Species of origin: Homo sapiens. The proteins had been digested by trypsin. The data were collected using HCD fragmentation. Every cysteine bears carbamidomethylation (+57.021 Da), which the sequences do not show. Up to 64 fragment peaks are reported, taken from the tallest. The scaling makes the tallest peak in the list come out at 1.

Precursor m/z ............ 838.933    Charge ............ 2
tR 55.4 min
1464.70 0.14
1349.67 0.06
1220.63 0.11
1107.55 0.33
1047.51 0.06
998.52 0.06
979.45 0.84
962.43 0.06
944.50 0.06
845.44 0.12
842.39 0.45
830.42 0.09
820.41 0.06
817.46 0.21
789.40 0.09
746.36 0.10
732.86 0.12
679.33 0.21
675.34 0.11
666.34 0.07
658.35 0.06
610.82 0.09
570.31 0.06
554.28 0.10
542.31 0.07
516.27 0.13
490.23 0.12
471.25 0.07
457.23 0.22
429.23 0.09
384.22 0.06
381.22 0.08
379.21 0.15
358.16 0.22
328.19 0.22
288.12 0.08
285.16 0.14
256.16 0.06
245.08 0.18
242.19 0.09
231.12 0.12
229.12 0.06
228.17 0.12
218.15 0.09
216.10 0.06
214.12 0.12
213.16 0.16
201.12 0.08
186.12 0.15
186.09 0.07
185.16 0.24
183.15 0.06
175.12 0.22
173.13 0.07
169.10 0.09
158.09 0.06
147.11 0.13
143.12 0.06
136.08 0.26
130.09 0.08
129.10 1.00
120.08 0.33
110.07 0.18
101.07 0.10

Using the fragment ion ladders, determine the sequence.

Precursor m/z 838.933 at 2+ works out to 1675.851 Da neutral mass.

Stepping through the y ions from the C-terminus, beginning from water plus a proton (19.018):
y1 175.12: +156.10 = R
y3 379.21: +204.09 = possibly F + G
y4 516.27: +137.06 = H
y5 679.33: +163.06 = Y
y6 842.39: +163.06 = Y
y7 979.45: +137.06 = H
y8 1107.55: +128.10 = K
y9 1220.63: +113.08 = L/I
y10 1349.67: +129.04 = E
y11 1464.70: +115.03 = D
The gap from the last y ion to the whole peptide (MH+) is 212.16, which corresponds to possibly L/I + V

b ions: N-terminus first, starting mass one proton (1.007):
b2 213.16: +212.15 = possibly L/I + V
b3 328.19: +115.03 = D
b4 457.23: +129.04 = E
b5 570.31: +113.08 = L/I
b ion 998.52: +428.21 = a gap of unknown composition

The steps fix [212.15]DELKHYYH[204.09]R, where a mass stands for residues that they leave open. Each L may be isoleucine.

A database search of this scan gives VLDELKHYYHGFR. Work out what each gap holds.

The gap of 212.15 is VL, calculated 212.152.
The gap of 204.09 is GF, calculated 204.090.
Peptide mass: 1675.847 Da (calculated).

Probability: 99%
Interpreted peaks:
175.12 y1+
379.21 y3+
516.27 y4+
679.33 y5+
842.39 y6+
979.45 y7+
490.23 y7++
1107.55 y8+
554.28 y8++
1220.63 y9+
610.82 y9++
1349.67 y10+
675.34 y10++
1464.70 y11+
732.86 y11++
789.40 y12++
213.16 b2+
328.19 b3+
457.23 b4+
570.31 b5+
998.52 b8+
158.09 y1-NH3+
962.43 y7-NH3+
666.34 y10-H2O++
817.46 b7-H2O+
185.16 a2+
429.23 a4+
830.42 precursor-NH3++
201.12 int LD-CO
229.12 int LD
242.19 int LK
245.08 int DE
358.16 int LDE
471.25 int LDEL
542.31 int LKHY
110.07 Imm-H
120.08 Imm-F
136.08 Imm-Y